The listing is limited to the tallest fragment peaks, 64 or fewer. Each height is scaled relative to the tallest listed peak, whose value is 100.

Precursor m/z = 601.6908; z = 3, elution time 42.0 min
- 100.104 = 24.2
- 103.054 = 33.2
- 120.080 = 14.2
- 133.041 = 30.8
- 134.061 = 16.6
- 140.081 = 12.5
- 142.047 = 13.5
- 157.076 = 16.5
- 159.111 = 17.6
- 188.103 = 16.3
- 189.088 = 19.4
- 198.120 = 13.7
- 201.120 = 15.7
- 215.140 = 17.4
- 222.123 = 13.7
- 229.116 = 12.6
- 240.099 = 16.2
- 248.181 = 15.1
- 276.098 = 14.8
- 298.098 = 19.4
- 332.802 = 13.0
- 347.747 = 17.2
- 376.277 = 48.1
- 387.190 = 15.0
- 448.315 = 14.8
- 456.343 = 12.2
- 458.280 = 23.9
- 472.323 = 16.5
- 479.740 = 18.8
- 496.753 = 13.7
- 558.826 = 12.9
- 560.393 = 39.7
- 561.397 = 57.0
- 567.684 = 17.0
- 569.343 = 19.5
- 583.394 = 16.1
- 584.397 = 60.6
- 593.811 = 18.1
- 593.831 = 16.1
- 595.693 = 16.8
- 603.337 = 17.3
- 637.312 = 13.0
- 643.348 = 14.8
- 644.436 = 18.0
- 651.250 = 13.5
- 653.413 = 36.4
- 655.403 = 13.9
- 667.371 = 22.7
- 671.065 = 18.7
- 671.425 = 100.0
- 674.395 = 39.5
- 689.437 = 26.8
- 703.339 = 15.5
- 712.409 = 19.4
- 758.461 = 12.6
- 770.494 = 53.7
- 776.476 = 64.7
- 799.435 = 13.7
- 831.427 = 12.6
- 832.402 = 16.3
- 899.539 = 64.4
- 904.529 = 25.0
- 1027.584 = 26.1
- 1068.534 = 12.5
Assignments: 376.277 is y1 | 560.393 is y3 | 689.437 is y4 | 776.476 is y5 | 904.529 is y6 | 456.343 is b2 | 584.397 is b3 | 671.425 is b4 | 770.494 is b5 | 899.539 is b6 | 1027.584 is b7 | 758.461 is y5-H2O | 653.413 is b4-H2O | 595.693 is precursor-H2O+++
Proposed sequence: (tmt)-ILQSVEQSELAK(tmt)
Chance of being right: 99%
Modifications: a TMT 6/10/11-plex tag on the N-terminus and a TMT 6/10/11-plex tag on K12
Calculated mass: 1802.0555 Da
Explained intensity: 39%
Bonds covered: 9 of 11
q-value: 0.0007
Neutral mass: 1802.051 Da
Stretches of unproven order: I1-L2, L10-A11

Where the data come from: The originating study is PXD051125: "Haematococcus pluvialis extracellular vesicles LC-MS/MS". Sample details: organism: Haematococcus pluvialis; material: extracellular vesicles from culture medium; treatment: high light (350 µmol/m2/s) and sodium acetate (45 mM) stress; extract: exosome protein extraction kit, tryptic peptides; method: TMT labelling, HPLC fractionation, LC-MS/MS. Digest: trypsin.